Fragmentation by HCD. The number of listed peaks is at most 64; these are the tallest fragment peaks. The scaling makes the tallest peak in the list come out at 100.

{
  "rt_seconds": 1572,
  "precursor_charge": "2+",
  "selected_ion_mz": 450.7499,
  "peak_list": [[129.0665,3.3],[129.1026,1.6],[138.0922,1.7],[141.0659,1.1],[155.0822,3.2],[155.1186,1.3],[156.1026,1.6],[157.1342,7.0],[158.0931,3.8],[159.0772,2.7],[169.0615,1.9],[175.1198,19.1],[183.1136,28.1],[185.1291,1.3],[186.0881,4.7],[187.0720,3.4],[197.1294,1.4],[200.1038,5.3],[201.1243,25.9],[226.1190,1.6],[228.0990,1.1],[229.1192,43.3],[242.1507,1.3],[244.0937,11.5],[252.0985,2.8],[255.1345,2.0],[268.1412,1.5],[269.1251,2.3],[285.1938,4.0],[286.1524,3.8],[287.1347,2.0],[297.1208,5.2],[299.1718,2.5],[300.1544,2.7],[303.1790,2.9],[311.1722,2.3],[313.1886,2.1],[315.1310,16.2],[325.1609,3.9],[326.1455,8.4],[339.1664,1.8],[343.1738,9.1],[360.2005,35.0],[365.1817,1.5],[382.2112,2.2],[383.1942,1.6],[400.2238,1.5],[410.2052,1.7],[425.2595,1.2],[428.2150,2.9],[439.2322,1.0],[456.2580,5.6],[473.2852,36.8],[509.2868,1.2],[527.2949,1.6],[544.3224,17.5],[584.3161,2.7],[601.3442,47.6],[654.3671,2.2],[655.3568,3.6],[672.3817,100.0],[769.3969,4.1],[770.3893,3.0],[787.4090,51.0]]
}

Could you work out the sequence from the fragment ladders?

Neutral precursor mass: 899.485 Da, from m/z 450.7499 at charge 2+.

Starting from water plus a proton (19.018), the y series reads from the C-terminus:
y1 175.1198: +156.1020 = R
y2 303.1790: +128.0592 = Q
y3 360.2005: +57.0215 = G
y4 473.2852: +113.0847 = L/I
y5 544.3224: +71.0372 = A
y6 601.3442: +57.0218 = G
y7 672.3817: +71.0375 = A
y8 787.4090: +115.0273 = D
MH+ - last y ion: 113.08 = L/I

Reading the b ions from the N-terminus, with a proton (1.007) as the start:
b2 229.1192: +228.1119 = a gap (could be D + L/I, or E + V, or M + P, in either order)
b3 300.1544: +71.0352 = A
b? 428.2150: +128.0606 = a gap (could be Q, or A + G, in either order)

Peptide matched to the spectrum: IDAGAIGQR, computed mass 899.482 Da. Note that the steps do not separate L from I.

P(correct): 99%
Peak annotations: 175.1198 is y1; 303.1790 is y2; 360.2005 is y3; 473.2852 is y4; 544.3224 is y5; 601.3442 is y6; 672.3817 is y7; 787.4090 is y8; 229.1192 is b2; 300.1544 is b3; 428.2150 is b5; 158.0931 is y1-NH3; 286.1524 is y2-NH3; 343.1738 is y3-NH3; 456.2580 is y4-NH3; 527.2949 is y5-NH3; 584.3161 is y6-NH3; 655.3568 is y7-NH3; 769.3969 is y8-H2O; 770.3893 is y8-NH3; 339.1664 is b4-H2O; 410.2052 is b5-H2O; 201.1243 is a2; 400.2238 is a5; 129.0665 is internal AG; 157.1342 is internal AI-CO; 159.0772 is internal DA-CO; 185.1291 is internal AI; 186.0881 is internal GQ; 187.0720 is internal DA; 200.1038 is internal AGA; 242.1507 is internal GAI; 244.0937 is internal DAG; 299.1718 is internal IGQ; 313.1886 is internal AGAI; 315.1310 is internal DAGA